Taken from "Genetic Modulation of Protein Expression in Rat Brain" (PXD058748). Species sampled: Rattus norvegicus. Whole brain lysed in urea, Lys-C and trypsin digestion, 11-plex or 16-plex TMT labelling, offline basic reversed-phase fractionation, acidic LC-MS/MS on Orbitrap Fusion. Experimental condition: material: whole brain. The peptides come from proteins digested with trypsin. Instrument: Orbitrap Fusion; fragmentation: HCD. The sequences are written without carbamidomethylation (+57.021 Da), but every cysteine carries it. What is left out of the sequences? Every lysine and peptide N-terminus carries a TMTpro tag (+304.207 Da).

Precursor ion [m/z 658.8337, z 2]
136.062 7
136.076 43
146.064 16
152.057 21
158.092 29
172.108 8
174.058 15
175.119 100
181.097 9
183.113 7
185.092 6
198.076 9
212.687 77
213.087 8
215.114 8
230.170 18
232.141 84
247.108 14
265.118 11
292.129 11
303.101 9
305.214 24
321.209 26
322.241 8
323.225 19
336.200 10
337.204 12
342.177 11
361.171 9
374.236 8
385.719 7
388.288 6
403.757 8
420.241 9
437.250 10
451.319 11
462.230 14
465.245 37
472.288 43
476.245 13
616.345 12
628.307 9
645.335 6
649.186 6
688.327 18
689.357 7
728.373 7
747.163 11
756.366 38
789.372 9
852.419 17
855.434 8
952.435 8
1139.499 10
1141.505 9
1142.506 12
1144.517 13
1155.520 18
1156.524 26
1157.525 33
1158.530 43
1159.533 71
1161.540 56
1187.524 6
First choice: CYQVTEGR
Match probability: 99%
Chemical formula: C49[13C]7H90N14[15N]2O18S
Share of listed intensity explained: 35%
Bonds covered: 6 of 7
Interpreted peaks: imm Y at 136.076 | y1-NH3 at 158.092 | y1 at 175.119 | y2-NH3 at 215.114 | y2 at 232.141 | tag ion at 305.214 | a1 at 437.250 | y4 at 462.230 | b1 at 465.245 | b2 at 628.307 | y6 at 689.357 | a3 at 728.373 | b3 at 756.366 | y7 at 852.419 | b4 at 855.434